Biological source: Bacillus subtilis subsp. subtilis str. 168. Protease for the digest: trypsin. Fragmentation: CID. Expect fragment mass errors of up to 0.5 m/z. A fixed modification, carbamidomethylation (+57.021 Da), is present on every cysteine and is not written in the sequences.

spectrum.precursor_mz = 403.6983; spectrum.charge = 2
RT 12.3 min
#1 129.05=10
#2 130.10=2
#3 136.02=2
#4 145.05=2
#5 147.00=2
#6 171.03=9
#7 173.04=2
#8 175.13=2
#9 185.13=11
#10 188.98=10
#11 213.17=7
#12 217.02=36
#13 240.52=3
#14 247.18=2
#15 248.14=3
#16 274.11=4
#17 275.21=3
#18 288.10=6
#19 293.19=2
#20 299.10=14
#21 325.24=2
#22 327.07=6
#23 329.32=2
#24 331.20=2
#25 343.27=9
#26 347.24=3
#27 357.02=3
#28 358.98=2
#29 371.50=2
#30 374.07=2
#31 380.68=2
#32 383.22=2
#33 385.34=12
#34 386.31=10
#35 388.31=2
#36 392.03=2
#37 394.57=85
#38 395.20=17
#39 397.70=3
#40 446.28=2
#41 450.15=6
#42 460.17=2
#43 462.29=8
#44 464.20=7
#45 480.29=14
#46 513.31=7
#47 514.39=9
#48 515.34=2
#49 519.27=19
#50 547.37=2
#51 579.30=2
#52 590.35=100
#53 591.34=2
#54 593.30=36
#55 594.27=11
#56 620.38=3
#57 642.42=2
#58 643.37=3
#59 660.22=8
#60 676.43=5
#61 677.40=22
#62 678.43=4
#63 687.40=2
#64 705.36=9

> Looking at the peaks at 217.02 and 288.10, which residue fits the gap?
The difference is 71.08, which corresponds to alanine (A), residue mass 71.04.

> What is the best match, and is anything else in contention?
1. TDAGDVTK	almost certain

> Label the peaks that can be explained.
| m/z | ion |
|---|---|
| 147.00 | y1 |
| 248.14 | y2 |
| 347.24 | y3 |
| 462.29 | y4 |
| 519.27 | y5 |
| 590.35 | y6 |
| 705.36 | y7 |
| 217.02 | b2 |
| 288.10 | b3 |
| 460.17 | b5 |
| 660.22 | b7 |
| 129.05 | y1-H2O |
| 329.32 | y3-H2O |
| 327.07 | b4-H2O |
| 188.98 | a2 |
| 394.57 | precursor-H2O 2+ |
| 591.34 | y6 isotope |

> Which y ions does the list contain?
y1, y2, y3, y4, y5, y6 and y7.

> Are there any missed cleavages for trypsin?
No, none.

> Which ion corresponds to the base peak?
The peak at m/z 590.35 comes from y6, that is, the last 6 residues (AGDVTK), charge 1+.